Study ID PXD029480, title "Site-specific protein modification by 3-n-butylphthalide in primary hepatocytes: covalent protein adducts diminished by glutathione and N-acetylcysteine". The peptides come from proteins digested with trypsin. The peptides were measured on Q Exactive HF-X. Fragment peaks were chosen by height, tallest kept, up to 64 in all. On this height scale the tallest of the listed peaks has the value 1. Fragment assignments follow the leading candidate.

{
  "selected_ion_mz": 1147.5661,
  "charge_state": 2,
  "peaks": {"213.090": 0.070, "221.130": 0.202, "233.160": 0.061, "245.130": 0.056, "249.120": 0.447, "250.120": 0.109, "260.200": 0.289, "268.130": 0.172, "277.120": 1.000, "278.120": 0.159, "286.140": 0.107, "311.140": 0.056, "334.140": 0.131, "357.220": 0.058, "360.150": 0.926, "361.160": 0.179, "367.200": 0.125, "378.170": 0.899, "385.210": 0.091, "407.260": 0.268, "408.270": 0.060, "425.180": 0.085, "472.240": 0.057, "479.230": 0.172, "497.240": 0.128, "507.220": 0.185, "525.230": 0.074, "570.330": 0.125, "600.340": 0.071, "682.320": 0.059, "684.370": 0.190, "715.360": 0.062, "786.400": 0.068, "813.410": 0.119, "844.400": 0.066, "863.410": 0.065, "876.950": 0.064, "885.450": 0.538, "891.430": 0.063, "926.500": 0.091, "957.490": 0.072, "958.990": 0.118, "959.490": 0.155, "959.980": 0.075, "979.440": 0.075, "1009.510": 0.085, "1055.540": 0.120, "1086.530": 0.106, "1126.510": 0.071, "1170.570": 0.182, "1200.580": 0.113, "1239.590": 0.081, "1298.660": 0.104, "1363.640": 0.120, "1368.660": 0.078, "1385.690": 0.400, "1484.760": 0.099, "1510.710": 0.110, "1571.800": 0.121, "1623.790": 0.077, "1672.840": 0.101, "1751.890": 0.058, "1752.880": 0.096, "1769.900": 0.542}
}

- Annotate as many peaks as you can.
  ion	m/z
y2	260.200
y3	407.260
y4	570.330
y5	684.370
y6	813.410
y7	926.500
y8	1055.540
y9	1170.570
y10	1298.660
y11	1385.690
y12	1484.760
y13	1571.800
y13^2+	786.400
y14	1672.840
y15	1769.900
y15^2+	885.450
y16^2+	958.990
y17^2+	1009.510
b2	277.120
b3	378.170
b4	525.230
b11	1239.590
y11-17	1368.660
y15-18	1751.890
y15-17	1752.880
y15-17^2+	876.950
b3-18	360.150
b4-18	507.220
b8-18	891.430
a2	249.120
a4	497.240
int FP	245.130
int PTS-18	268.130
int PTS	286.140
int YF	311.140
int PTSV	385.210
int NYF	425.180
int PTSVS	472.240
y16^2+ 13C	959.490

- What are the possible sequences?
  FETFPTSVSKDELENYFIK
How sure: firm, 99%
Other contenders: none

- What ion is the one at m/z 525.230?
  The peak at m/z 525.230 is the ion b4, which here means the first 4 residues (FETF), charge 1+.